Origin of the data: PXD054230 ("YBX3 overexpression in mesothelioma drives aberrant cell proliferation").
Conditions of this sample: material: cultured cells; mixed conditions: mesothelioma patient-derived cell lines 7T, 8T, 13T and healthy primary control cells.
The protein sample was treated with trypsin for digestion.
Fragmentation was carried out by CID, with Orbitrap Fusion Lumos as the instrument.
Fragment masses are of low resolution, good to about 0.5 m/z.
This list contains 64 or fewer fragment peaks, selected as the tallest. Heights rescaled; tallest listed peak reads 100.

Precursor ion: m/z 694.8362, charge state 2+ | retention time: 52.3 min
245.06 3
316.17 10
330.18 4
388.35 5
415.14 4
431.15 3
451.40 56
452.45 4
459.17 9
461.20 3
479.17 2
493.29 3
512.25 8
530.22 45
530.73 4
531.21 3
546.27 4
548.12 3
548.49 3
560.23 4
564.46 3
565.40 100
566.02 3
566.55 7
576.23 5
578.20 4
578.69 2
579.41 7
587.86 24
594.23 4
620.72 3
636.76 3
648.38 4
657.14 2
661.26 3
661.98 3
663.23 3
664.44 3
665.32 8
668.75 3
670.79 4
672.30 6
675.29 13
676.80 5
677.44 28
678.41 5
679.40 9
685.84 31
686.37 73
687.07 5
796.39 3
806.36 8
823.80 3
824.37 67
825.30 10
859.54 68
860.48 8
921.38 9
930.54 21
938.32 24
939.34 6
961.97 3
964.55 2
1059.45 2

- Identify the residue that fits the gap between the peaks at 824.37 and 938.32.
  The residue mass of asparagine (N) is 114.04, which matches the gap of 113.95.

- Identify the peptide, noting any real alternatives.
  DVDEAYMNK[TMTpro], 99%

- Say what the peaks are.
  b3 330.18; y1 451.40; y1 isotope 452.45; b4 459.17; b5-H2O 512.25; b5 530.22; y2 565.40; y7++ 587.86; a6 665.32; b6-H2O 675.29; y3-NH3 679.40; prec-H2O++ 685.84; a7 796.39; b7-H2O 806.36; b7 824.37; b7 isotope 825.30; y4 859.54; y4 isotope 860.48; b8-NH3 921.38; y5 930.54; b8 938.32; b8 isotope 939.34

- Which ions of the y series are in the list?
  y1, y2, y4, y5 and y7.